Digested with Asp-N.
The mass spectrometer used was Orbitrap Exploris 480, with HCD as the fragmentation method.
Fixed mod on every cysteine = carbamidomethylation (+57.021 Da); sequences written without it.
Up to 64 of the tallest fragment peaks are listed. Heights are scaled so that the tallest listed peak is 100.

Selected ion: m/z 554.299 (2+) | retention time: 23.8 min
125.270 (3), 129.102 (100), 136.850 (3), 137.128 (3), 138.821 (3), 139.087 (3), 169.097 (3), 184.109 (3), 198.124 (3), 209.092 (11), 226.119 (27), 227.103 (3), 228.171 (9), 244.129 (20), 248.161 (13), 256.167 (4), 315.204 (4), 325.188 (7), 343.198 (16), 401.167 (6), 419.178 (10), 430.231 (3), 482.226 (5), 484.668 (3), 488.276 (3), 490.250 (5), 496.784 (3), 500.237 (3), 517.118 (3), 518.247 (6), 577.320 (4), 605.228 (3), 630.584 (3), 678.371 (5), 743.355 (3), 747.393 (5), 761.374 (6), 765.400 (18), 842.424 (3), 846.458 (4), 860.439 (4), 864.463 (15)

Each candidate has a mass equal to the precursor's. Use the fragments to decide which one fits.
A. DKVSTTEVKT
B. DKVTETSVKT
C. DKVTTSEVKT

Option A: DKVSTTEVKT.

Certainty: 0.99
What each peak is:
226.119,b(2)-18
227.103,b(2)-17
228.171,internal KV
244.129,b(2)
248.161,y(2)
315.204,a(3)
325.188,b(3)-18
343.198,b(3)
419.178,internal STTE
430.231,b(4)
488.276,y(9)-17(2+)
496.784,y(9)(2+)
577.320,y(5)
678.371,y(6)
743.355,b(7)-18
747.393,y(7)-18
761.374,b(7)
765.400,y(7)
842.424,b(8)-18
846.458,y(8)-18
860.439,b(8)
864.463,y(8)